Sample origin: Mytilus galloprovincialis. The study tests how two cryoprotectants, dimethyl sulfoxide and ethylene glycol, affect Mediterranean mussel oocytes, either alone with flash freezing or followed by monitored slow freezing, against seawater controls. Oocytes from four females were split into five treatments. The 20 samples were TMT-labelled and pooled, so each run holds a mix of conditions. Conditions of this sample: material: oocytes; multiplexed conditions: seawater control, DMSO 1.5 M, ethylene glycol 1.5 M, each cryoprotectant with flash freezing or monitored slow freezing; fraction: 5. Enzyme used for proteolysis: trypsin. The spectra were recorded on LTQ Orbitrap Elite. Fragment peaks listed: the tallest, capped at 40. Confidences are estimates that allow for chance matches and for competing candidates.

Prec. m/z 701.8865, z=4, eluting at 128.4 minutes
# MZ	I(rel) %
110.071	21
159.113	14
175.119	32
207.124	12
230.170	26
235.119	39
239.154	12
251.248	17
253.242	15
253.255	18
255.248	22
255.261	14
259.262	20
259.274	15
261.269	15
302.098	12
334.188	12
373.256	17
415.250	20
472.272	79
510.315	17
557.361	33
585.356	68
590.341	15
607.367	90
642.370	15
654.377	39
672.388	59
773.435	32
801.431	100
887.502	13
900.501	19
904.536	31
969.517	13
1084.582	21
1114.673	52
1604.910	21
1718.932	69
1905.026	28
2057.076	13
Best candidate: [TMT6plex]-GQGLSEVSVN[Deamidated]GEFRPLPSIPHVVR, probability 90%
Mods: a TMT 6/10/11-plex tag on the N-terminus and deamidation on N10; Formula: C122[13C]4H203N34[15N]O37; Theoretical neutral mass: 2803.5184 Da; Precursor error: -0.5 ppm; Bonds covered: 13 of 23; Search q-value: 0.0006; Protein match: Sushi domain-containing protein (MGAL_10B057412, A0A8B6FE60); Protein positions: 566-589; Taxon: Mytilus galloprovincialis; Precursor neutral mass: 2803.517 Da; Order not fixed by the main ion series: G1-Q2, S8-V9, N10-R14, P15-L16, P17-I19
Annotation:
ion	m/z
y1 +R	175.12
y3 +VV	373.26
y4 +H	510.32
y5 +P	607.37
y8 +PSI	904.54
y10 +PL	1114.67
y15	1718.93
y17 +SV	1905.03
b2 +[TMT6plex]-GQ	415.25
b3 +G	472.27
b4 +L	585.36
b5 +S	672.39
b6 +E	801.43
b7 +V	900.50
y5-NH3	590.34
y8-NH3	887.50
b5-H2O	654.38
b8-H2O	969.52
a4	557.36
a6	773.44
int(PH-CO)	207.12
int(PH)	235.12
int(N[Deamidated]GE)	302.10
int(PHV)	334.19
immonium H	110.07
whole tag	230.17